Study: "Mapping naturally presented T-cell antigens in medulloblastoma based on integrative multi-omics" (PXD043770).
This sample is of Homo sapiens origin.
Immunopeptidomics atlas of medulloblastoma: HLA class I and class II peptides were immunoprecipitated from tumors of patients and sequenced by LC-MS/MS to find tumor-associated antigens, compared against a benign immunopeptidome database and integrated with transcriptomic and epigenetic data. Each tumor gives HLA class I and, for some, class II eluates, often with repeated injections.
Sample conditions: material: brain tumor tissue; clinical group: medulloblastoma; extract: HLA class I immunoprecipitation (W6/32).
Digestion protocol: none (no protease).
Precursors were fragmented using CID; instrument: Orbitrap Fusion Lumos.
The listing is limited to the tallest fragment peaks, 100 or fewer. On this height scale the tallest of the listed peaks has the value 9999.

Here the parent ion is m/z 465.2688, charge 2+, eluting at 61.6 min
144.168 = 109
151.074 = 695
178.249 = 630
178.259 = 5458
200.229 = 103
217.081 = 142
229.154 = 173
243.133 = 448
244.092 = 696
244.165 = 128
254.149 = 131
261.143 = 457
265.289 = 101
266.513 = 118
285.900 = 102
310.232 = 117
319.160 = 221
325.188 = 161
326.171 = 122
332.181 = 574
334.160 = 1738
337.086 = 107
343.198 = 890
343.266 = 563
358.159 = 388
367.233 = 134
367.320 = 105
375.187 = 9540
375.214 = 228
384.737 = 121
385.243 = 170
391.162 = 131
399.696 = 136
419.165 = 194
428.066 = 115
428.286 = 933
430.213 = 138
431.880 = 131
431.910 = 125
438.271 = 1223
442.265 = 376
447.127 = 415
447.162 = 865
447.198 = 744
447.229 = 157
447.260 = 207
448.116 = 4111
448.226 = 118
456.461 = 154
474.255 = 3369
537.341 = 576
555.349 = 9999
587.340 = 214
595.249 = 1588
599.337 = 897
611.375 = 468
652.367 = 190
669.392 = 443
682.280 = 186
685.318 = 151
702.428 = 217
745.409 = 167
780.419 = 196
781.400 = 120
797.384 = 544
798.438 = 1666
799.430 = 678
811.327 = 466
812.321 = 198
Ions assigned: 261.143 y2 | 375.187 y3 | 474.255 y4 | 587.340 y5 | 745.409 y7 | 343.198 b4 | 555.349 b6 | 669.392 b7 | 798.438 b8 | 243.133 y2-H2O | 358.159 y3-NH3 | 254.149 b3-H2O | 325.188 b4-H2O | 438.271 b5-H2O | 537.341 b6-H2O | 652.367 b7-NH3 | 780.419 b8-H2O | 781.400 b8-NH3 | 244.165 a3 | 244.092 NE internal
Leading candidate: IASAIVNEL
Reliability: 99%
Close rivals: nothing close
Mods: none; Theoretical neutral mass: 928.5229 Da; Mass error: +0.1 ppm; Organism: Homo sapiens; Order taken from the database: I1-A2, S3-A4
Further peaks fit a co-eluting peptide: GEFGGFSEV, 2+, precursor 464.71. Ions: 334.160 y3 | 391.162 b4 | 595.249 b6 | 682.280 b7 | 811.327 b8